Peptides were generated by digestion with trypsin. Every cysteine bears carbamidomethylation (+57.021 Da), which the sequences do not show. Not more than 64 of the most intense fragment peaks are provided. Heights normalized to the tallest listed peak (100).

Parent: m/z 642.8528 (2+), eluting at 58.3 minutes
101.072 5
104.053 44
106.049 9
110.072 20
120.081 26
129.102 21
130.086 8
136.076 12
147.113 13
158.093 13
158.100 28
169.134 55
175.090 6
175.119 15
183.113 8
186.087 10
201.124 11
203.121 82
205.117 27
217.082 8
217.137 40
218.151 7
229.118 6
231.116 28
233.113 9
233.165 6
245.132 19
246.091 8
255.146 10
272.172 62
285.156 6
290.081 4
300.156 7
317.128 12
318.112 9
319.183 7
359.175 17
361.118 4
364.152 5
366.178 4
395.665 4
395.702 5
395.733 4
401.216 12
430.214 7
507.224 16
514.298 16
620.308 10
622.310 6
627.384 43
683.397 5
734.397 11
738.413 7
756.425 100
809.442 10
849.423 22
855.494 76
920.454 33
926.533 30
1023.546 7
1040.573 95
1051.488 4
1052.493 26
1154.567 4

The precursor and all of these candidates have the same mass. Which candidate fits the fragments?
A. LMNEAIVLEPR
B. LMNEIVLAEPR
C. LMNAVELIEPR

C; LMNAVELIEPR.

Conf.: high, 99%
Fragment annotation: {"imm(M)": 104.053, "y1-NH3": 158.093, "y1": 175.119, "int(NA)": 186.087, "int(VE-CO)": 201.124, "a2": 217.137, "int(VE)": 229.118, "b2": 245.132, "int(MN)": 246.091, "y2-NH3": 255.146, "y2": 272.172, "int(NAV)": 285.156, "int(AVE)": 300.156, "int(MNA)": 317.128, "b3": 359.175, "y3": 401.216, "b4": 430.214, "y4": 514.298, "y5": 627.384, "y6-H2O": 738.413, "y6": 756.425, "y7": 855.494, "y8": 926.533, "y9-NH3": 1023.546, "y9": 1040.573}